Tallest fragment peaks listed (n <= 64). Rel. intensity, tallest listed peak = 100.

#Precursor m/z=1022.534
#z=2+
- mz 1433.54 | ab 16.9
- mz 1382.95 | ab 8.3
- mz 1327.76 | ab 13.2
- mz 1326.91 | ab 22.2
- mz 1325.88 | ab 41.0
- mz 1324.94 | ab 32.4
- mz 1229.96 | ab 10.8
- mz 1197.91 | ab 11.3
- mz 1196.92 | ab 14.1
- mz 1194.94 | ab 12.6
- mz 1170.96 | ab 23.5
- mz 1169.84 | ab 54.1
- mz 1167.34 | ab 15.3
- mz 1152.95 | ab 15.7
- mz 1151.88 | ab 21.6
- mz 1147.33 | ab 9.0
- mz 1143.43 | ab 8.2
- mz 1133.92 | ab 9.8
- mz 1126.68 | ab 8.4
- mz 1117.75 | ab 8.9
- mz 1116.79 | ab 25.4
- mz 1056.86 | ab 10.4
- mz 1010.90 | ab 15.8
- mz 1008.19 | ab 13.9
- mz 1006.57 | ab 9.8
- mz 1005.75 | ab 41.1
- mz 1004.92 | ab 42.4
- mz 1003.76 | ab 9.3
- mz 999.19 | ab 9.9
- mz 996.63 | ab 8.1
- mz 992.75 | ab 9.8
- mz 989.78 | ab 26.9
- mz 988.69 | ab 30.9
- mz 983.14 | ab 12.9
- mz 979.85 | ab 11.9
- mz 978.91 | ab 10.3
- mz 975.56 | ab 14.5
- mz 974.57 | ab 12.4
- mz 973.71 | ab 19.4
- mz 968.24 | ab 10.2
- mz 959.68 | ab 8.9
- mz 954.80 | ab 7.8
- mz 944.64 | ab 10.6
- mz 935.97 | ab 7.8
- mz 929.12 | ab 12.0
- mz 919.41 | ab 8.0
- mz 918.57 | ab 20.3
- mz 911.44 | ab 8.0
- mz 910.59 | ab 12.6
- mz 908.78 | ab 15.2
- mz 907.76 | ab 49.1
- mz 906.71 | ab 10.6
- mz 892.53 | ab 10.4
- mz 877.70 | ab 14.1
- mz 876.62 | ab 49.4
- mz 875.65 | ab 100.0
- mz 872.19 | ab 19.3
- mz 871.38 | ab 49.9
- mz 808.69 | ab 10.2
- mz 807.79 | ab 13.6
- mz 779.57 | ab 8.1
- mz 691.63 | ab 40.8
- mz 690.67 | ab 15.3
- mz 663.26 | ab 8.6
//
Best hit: ETLSLAAELQLPGSSTAAER [0.90]
Modified residues: none
Formula: C86H146N24O33
Calculated monoisotopic mass: 2043.0484 Da
Explained intensity: 36%
Measured neutral mass: 2043.053 Da
Order taken from the database: E1-T2, L3-S4, L5-E8, P12-R20
Peak labels: {"875.65": "y9", "988.69": "y10", "1116.79": "y11", "1229.96": "y12", "807.79": "y16++", "907.76": "y18++", "1056.86": "b10", "1169.84": "b11", "910.59": "b9-H2O", "1151.88": "b11-H2O", "876.62": "y9 M+1", "911.44": "b9-H2O M+1", "1117.75": "y11 M+1", "1152.95": "b11-H2O M+1", "1170.96": "b11 M+1"}

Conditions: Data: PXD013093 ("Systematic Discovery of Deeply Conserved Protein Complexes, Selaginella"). The sample material stems from Selaginella moellendorffii. Conditions of this sample: run type: fraction series; material: green tissue; extract: native protein extract, size exclusion chromatography; fraction: SEC fraction 06. Proteolysis: trypsin. The mass spectrometer used for acquisition was Orbitrap Fusion Lumos. The fragment scans are low resolution (about ±0.5 m/z).